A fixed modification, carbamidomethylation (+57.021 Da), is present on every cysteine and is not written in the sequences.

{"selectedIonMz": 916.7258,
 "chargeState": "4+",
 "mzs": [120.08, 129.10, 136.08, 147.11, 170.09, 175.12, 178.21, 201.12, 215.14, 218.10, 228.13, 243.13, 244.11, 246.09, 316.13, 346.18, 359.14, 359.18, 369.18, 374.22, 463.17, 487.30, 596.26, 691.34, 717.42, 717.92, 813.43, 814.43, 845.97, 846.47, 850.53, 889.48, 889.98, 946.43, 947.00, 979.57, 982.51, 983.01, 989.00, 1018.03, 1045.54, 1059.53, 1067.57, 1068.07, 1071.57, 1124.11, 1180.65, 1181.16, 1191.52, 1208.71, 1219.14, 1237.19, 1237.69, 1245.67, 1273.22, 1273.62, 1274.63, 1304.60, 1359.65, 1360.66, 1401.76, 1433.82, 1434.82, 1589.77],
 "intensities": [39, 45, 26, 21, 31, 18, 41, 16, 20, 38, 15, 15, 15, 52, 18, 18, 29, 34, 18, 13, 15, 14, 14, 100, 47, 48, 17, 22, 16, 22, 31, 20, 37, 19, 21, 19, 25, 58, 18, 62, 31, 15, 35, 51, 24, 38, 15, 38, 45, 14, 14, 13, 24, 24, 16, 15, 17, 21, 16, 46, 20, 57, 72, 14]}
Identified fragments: 175.12 y1 +R | 374.22 y3 +AQ | 487.30 y4 +L | 850.53 y7 +HLL | 979.57 y8 +E | 1208.71 y10 +TK | 1433.82 y12 +PQ | 717.42 y12 2+ | 845.97 y15 2+ +GAE | 889.48 y16 2+ +S | 947.00 y17 2+ +D | 982.51 y18 2+ +A | 1018.03 y19 2+ +A | 1067.57 y20 2+ +V | 1124.11 y21 2+ +L | 1180.65 y22 2+ +L | 1237.19 y23 2+ +I | 246.09 b2 +NM | 359.18 b3 +I | 1191.52 b12 | 1304.60 b13 +I | 218.10 a2 | 346.18 internal MIT | 717.92 y12 2+ isotope | 846.47 y15 2+ isotope | 889.98 y16 2+ isotope | 983.01 y18 2+ isotope | 1068.07 y20 2+ isotope | 1181.16 y22 2+ isotope | 1237.69 y23 2+ isotope | 1434.82 y12 isotope
Best hit: NMITGAAQM(ox)DAAILLVAADSGAEPQTKEHLLLAQR, 98%
Calculated mass: 3662.8760 Da
Precursor error: -0.5 ppm

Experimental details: Organism(s): Borreliella burgdorferi. Sample conditions: run type: fraction series; strain: B31-5A4; extract: total proteome, high pH reversed-phase fractionation; fraction: fraction 5.